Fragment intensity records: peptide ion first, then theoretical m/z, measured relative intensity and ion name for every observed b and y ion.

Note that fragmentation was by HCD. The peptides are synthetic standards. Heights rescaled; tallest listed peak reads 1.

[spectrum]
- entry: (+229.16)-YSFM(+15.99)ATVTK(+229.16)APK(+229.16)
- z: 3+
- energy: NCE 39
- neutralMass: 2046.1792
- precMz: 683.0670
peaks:
x 376.276 i 0.25 id y1; x 393.234 i 0.32 id b1; x 451.315 i 0.26 id y4++; x 473.328 i 1.00 id y2; x 480.266 i 0.30 id b2; x 501.839 i 0.18 id y5++
x 544.366 i 0.31 id y3; x 551.373 i 0.26 id y6++; x 601.897 i 0.07 id y7++; x 627.334 i 0.18 id b3; x 637.416 i 0.15 id y8++; x 774.369 i 0.02 id b4
x 827.984 i 0.02 id y11++; x 901.624 i 0.06 id y4; x 1002.671 i 0.11 id y5; x 1101.740 i 0.03 id y6; x 1202.787 i 0.03 id y7; x 1273.824 i 0.02 id y8

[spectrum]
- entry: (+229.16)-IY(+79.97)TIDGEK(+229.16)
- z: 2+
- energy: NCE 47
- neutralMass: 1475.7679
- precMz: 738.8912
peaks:
x 343.254 i 1.00 id b1; x 376.276 i 0.77 id y1; x 505.318 i 0.10 id y2; x 562.340 i 0.81 id y3; x 586.284 i 0.41 id b2; x 677.367 i 0.23 id y4
x 687.332 i 0.25 id b3; x 790.451 i 0.06 id y5; x 800.416 i 0.05 id b4; x 891.498 i 0.06 id y6; x 915.443 i 0.16 id b5; x 972.464 i 0.04 id b6

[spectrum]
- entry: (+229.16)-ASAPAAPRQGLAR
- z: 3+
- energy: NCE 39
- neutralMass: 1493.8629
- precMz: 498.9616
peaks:
x 175.119 i 0.76 id y1; x 301.207 i 0.12 id b1; x 388.239 i 0.18 id b2; x 399.241 i 0.12 id y7++; x 416.262 i 0.12 id y4; x 459.276 i 1.00 id b3
x 476.282 i 0.12 id b8++; x 518.804 i 0.18 id y10++; x 544.320 i 0.18 id y5; x 554.323 i 0.12 id y11++; x 568.822 i 0.18 id b10++; x 597.839 i 0.24 id y12++
x 625.364 i 0.24 id b11++; x 627.366 i 0.53 id b5; x 660.883 i 0.29 id b12++; x 698.403 i 0.18 id b6

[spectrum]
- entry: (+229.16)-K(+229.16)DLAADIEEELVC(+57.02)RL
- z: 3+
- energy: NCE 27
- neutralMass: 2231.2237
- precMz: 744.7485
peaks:
x 288.203 i 0.05 id y2; x 294.218 i 0.04 id b1++; x 351.731 i 0.67 id b2++; x 408.273 i 0.19 id b3++; x 443.792 i 0.30 id b4++; x 448.234 i 0.14 id y3
x 479.310 i 0.15 id b5++; x 536.824 i 1.00 id b6++; x 547.302 i 0.11 id y4; x 593.366 i 0.34 id b7++; x 657.887 i 0.47 id b8++; x 660.386 i 0.16 id y5
x 722.408 i 0.35 id b9++; x 786.930 i 0.40 id b10++; x 789.429 i 0.15 id y6; x 843.472 i 0.24 id b11++; x 893.006 i 0.12 id b12++; x 918.471 i 0.16 id y7
x 973.021 i 0.04 id b13++; x 1047.514 i 0.13 id y8; x 1160.598 i 0.19 id y9; x 1275.625 i 0.03 id y10; x 1346.662 i 0.05 id y11; x 1417.699 i 0.06 id y12
x 1530.783 i 0.08 id y13

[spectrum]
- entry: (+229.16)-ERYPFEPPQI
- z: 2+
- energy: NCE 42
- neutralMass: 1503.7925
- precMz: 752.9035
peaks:
x 132.102 i 0.03 id y1; x 260.160 i 0.12 id y2; x 357.213 i 0.60 id y3; x 359.213 i 0.16 id b1; x 454.266 i 0.75 id y4; x 461.753 i 0.26 id b5++
x 515.314 i 0.35 id b2; x 526.274 i 0.69 id b6++; x 574.801 i 1.00 id b7++; x 623.327 i 0.14 id b8++; x 678.377 i 0.09 id b3; x 687.356 i 0.04 id b9++
x 775.430 i 0.05 id b4; x 922.498 i 0.15 id b5; x 990.493 i 0.04 id y8; x 1051.541 i 0.36 id b6; x 1148.594 i 0.02 id b7

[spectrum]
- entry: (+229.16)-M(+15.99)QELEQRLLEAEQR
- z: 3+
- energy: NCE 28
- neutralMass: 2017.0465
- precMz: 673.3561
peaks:
x 175.119 i 0.25 id y1; x 303.178 i 0.96 id y2; x 377.206 i 0.04 id b1; x 432.220 i 0.03 id y3; x 503.257 i 0.23 id y4; x 507.788 i 0.02 id y8++
x 571.817 i 1.00 id y9++; x 580.800 i 0.09 id b7++; x 632.300 i 0.09 id y5; x 634.307 i 0.10 id b3; x 636.339 i 0.02 id y10++; x 637.342 i 0.07 id b8++
x 692.881 i 0.31 id y11++; x 693.884 i 0.11 id b9++; x 745.384 i 0.08 id y6; x 747.391 i 0.04 id b4; x 758.406 i 0.17 id b10++; x 793.924 i 0.06 id b11++
x 821.431 i 0.07 id y13++; x 858.468 i 0.52 id y7; x 876.433 i 0.20 id b5; x 922.475 i 0.08 id b13++

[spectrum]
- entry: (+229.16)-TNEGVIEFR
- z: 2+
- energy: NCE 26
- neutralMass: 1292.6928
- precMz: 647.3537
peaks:
x 175.119 i 0.22 id y1; x 322.187 i 1.00 id y2; x 331.218 i 0.08 id b1; x 445.261 i 0.03 id b2; x 574.303 i 0.13 id b3; x 631.325 i 0.06 id b4
x 720.404 i 0.11 id y6; x 730.393 i 0.20 id b5; x 843.477 i 0.13 id b6; x 963.489 i 0.05 id y8; x 972.520 i 0.46 id b7; x 1119.588 i 0.06 id b8